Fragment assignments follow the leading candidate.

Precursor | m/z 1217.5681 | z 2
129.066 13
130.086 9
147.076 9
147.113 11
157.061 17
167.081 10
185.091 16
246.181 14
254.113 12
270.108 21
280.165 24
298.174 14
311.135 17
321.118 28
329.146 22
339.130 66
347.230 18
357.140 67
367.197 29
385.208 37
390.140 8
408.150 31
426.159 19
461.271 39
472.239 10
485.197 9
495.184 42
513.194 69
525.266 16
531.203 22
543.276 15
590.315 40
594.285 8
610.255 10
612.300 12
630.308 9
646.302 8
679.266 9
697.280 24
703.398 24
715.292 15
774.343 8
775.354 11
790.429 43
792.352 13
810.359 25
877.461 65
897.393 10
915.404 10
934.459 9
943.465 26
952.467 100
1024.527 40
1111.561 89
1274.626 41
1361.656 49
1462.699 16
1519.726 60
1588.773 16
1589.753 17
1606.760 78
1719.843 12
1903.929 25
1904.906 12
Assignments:
y1-NH3: 130.086
y1: 147.113
SP-H2O internal: 167.081
SP internal: 185.091
y2: 246.181
b3: 270.108
PSL-H2O internal: 280.165
PSL internal: 298.174
a4: 329.146
b4-H2O: 339.130
y3: 347.230
b4: 357.140
SPSL internal: 385.208
b5-H2O: 426.159
y4: 461.271
b6-H2O: 513.194
b6: 531.203
PSLSGT internal: 543.276
y5: 590.315
b8-H2O: 697.280
y6: 703.398
b8: 715.292
y7: 790.429
b9-H2O: 810.359
y8: 877.461
b10-H2O: 897.393
b10: 915.404
y18-H2O 2+: 943.465
y18 2+: 952.467
y9: 1024.527
y10: 1111.561
y11: 1274.626
y12: 1361.656
y13: 1462.699
y14: 1519.726
y15: 1606.760
y16: 1719.843
y18: 1903.929
Rank 1: (-17.03)-QASSSSPSLSGTSYSFSSLENTVK [confident]
Chemical formula: C103H160N26O42
Calculated mass: 2433.1183 Da
Precursor error: +1.4 ppm
Matched intensity: 77%
Observed mass: 2433.122 Da
Stretches of unproven order: Q1-S3, P7-S8

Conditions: Material from Homo sapiens was analysed. The fragmentation method was HCD.